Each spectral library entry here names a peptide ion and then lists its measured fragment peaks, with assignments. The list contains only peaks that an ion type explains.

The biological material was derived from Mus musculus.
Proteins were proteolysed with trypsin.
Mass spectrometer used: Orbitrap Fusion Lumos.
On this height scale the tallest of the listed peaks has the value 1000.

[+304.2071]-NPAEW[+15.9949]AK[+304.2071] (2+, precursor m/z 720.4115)
• [305.214 470] = tag ion
• [419.258 524] = b1
• [451.320 1000] = y1
• [522.357 99] = y2
• [587.347 76] = b3
• [706.422 292] = y3-18
• [716.391 163] = b4
• [1021.565 227] = y6
Conf.: probable, 90%

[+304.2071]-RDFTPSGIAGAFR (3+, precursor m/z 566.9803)
• [120.080 498] = imm F
• [175.118 754] = y1
• [305.159 182] = y2-17
• [305.213 265] = tag ion
• [450.244 159] = y4
• [521.281 349] = y5
• [559.312 277] = b2-17
• [576.339 369] = b2
• [689.373 169] = b11^2
• [691.383 257] = y7
• [706.380 142] = b3-17
• [778.415 396] = y8
• [796.456 135] = a4
• [807.428 112] = b4-17
• [824.452 136] = b4
• [875.468 1000] = y9
• [976.514 132] = y10
• [1065.558 371] = b7
• [1123.580 184] = y11
• [1178.645 141] = b8
• [1238.608 114] = y12
• [1249.684 129] = b9
• [1306.700 353] = b10
Conf.: secure, 99%

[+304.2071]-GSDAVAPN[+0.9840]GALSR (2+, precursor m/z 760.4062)
• [158.092 39] = y1-17
• [175.119 91] = y1
• [245.124 53] = y2-17
• [262.151 26] = y2
• [270.107 32] = int(PN[+0.9840]G)
• [305.214 70] = tag ion
• [341.146 32] = int(APN[+0.9840]G)
• [362.236 48] = b1
• [446.272 30] = y4
• [449.267 41] = b2
• [454.229 27] = int(PN[+0.9840]GAL)
• [503.293 1000] = y5
• [564.294 156] = b3
• [600.308 52] = y6-18
• [618.320 86] = y6
• [635.330 141] = b4
• [698.347 85] = y7-17
• [706.406 26] = a5
• [715.374 98] = y7
• [734.399 150] = b5
• [786.408 26] = y8
• [805.436 211] = b6
• [885.474 31] = y9
• [956.515 190] = y10
• [1017.513 101] = b8
Conf.: secure, 99%